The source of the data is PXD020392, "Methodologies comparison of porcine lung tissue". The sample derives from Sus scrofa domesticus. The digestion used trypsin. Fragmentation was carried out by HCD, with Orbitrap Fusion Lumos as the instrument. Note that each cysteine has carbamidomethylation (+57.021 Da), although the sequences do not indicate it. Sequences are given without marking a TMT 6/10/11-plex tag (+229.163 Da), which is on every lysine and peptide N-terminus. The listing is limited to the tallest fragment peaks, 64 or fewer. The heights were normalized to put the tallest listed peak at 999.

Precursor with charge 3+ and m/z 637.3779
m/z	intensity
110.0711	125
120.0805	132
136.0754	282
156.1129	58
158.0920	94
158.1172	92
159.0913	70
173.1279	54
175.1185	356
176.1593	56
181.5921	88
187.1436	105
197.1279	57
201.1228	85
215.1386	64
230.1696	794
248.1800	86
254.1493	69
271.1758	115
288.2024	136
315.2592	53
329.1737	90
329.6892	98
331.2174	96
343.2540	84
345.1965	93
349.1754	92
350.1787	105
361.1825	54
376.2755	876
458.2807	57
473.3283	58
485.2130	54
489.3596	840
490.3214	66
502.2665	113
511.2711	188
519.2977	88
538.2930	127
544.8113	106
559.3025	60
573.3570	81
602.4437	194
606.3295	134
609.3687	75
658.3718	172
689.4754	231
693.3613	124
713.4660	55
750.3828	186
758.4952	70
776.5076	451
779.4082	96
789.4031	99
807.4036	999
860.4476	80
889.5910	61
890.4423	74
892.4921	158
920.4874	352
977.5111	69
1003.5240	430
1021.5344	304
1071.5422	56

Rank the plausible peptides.
#1 TTSSSGGLTISSLLK (firm, 99%)

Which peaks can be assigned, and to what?
376.28 y1; 489.36 y2; 602.44 y3; 689.48 y4; 776.51 y5; 889.59 y6; 331.22 b1; 519.30 b3; 606.33 b4; 693.36 b5; 750.38 b6; 807.40 b7; 920.49 b8; 1021.53 b9; 758.50 y5-H2O; 1003.52 b9-H2O; 779.41 a7; 892.49 a8; 173.13 internal IS-CO; 187.14 internal LT-CO; 197.13 internal LT-H2O; 201.12 internal IS; 215.14 internal LT; 230.17 whole tag